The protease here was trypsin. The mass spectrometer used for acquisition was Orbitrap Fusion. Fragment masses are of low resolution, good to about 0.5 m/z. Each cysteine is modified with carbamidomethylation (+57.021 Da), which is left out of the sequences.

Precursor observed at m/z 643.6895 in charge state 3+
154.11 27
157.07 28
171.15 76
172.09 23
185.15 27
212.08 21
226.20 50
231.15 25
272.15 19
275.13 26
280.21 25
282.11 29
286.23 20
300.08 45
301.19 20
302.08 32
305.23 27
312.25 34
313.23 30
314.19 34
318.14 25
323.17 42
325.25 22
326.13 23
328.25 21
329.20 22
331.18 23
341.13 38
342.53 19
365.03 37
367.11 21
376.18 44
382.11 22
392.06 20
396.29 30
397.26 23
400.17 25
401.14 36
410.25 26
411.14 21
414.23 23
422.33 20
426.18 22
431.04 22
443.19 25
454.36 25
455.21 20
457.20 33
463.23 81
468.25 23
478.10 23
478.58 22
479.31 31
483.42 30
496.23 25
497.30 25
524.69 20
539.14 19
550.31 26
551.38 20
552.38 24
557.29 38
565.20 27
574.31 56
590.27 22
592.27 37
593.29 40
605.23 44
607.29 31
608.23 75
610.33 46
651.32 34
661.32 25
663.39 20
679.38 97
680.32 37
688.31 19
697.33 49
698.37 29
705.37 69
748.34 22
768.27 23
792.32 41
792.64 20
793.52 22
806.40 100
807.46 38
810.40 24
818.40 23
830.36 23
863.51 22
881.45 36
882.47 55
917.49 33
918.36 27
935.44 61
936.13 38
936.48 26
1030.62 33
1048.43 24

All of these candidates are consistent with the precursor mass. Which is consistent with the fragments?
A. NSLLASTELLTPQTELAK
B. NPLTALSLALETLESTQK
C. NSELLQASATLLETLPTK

Candidate B. Counting the matched b and y ions gives 3 for A, 18 for B and 5 for C.

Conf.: very strong, 98%
Assigned peaks: [(275.13, "y2"), (376.18, "y3"), (463.23, "y4"), (592.27, "y5"), (705.37, "y6"), (806.40, "y7"), (935.44, "y8"), (468.25, "y8^2"), (1048.43, "y9"), (524.69, "y9^2"), (212.08, "b2"), (325.25, "b3"), (426.18, "b4"), (497.30, "b5"), (610.33, "b6"), (697.33, "b7"), (810.40, "b8"), (881.45, "b9"), (688.31, "y6-NH3"), (679.38, "b7-H2O"), (863.51, "b9-H2O"), (680.32, "b7-H2O+i"), (698.37, "b7+i"), (807.46, "y7+i")]